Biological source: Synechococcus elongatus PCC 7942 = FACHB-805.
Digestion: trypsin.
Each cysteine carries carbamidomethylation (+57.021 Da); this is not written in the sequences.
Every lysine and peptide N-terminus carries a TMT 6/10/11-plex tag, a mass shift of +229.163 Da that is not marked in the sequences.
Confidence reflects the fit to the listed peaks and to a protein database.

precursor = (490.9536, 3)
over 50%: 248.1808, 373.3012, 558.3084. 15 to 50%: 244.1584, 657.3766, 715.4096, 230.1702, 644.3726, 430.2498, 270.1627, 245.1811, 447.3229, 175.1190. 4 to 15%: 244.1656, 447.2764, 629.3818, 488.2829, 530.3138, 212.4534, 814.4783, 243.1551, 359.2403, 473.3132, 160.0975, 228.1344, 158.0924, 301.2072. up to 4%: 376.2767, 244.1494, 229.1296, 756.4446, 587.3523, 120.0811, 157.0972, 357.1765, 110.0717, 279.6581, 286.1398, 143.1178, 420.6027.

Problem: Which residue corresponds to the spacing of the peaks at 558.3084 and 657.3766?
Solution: The gap amounts to 99.0682; the matching residue is valine (V) at residue mass 99.0684.

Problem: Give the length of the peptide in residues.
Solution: It has 12 residues.

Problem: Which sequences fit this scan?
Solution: AEQVVAGVELAR
Posterior probability: 99%
Alternative assignments: none

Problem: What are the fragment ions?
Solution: 158.0924 y1-NH3+, 175.1190 y1+, 228.1344 internal VAG, 229.1296 y2-NH3+, 230.1702 cleaved tag, 286.1398 internal GVE, 301.2072 b1+, 357.1765 internal EQV, 359.2403 y3+, 430.2498 b2+, 488.2829 y4+, 530.3138 a3+, 558.3084 b3+, 587.3523 y5+, 629.3818 a4+, 644.3726 y6+, 657.3766 b4+, 715.4096 y7+, 756.4446 b5+, 814.4783 y8+

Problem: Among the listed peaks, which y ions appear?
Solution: y1, y3, y4, y5, y6, y7 and y8.